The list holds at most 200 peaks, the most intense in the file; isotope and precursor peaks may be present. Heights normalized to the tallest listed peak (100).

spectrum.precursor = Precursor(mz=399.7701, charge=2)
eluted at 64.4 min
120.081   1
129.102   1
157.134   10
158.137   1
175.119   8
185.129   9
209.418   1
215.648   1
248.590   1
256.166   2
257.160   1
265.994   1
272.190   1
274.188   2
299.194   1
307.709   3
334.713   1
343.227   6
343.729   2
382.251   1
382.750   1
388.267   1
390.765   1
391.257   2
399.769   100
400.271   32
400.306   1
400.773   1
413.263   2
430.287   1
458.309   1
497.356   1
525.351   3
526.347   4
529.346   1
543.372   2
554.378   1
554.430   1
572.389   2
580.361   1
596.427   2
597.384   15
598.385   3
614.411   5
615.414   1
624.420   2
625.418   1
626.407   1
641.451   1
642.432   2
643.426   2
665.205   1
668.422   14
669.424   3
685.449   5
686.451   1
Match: LAALRVR - 99%
PTMs: none; Precursor mass error: +2.6 ppm; Explained intensity: 93%; Bonds covered: 6 of 6; Observed mass: 797.526 Da; Order not fixed by the main ion series: none
Explained peaks: parent++ at 399.769, parent++ isotope at 400.271, y5-NH3 at 597.384, y6-NH3 at 668.422, a2 at 157.134, b2 at 185.129, y1 at 175.119, y6++ at 343.227, y5 at 614.411, y6 at 685.449, y4-NH3 at 526.347, y5++ at 307.709, y6-NH3 isotope at 669.424, b5 at 525.351, y5-NH3 isotope at 598.385, y3-NH3 at 413.263, y6++ isotope at 343.729, y4 at 543.372, a6 at 596.427, b3 at 256.166, parent-NH3++ at 391.257, y2 at 274.188, b6 at 624.420, y6 isotope at 686.451, y3 at 430.287, y4++ at 272.190, parent-H2O++ at 390.765, a2 isotope at 158.137, y6-NH3++ at 334.713, a5 at 497.356, y5-NH3++ at 299.194, y5 isotope at 615.414, y2-NH3 at 257.160, parent++ 2nd isotope at 400.773

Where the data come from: Protease used: Asp-N. Mass spectrometer Orbitrap Exploris 480, fragmentation HCD.